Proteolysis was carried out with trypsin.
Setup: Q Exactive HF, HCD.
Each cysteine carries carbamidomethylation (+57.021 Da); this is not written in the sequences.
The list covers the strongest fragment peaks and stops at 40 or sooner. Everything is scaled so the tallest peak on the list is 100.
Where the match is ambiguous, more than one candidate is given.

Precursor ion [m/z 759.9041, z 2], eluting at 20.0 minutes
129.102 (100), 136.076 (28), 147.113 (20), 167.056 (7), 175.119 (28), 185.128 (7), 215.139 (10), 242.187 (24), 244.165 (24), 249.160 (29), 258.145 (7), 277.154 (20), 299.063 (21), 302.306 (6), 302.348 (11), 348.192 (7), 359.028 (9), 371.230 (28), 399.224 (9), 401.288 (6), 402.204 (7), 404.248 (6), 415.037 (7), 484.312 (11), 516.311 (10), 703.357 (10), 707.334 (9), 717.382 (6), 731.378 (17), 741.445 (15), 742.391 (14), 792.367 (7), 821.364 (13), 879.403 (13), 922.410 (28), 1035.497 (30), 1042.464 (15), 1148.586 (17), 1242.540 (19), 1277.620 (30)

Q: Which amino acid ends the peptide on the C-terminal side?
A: Lysine, symbol K.

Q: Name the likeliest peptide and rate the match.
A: LKEILTNTSNEEK
P(correct): 99%

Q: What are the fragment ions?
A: y1-H2O at 129.102, y1 at 147.113, b2 at 242.187, y2-H2O at 258.145, b3 at 371.230, b4 at 484.312, y12++ at 703.357, y7 at 821.364, y8 at 922.410, y9 at 1035.497, y10 at 1148.586, y11 at 1277.620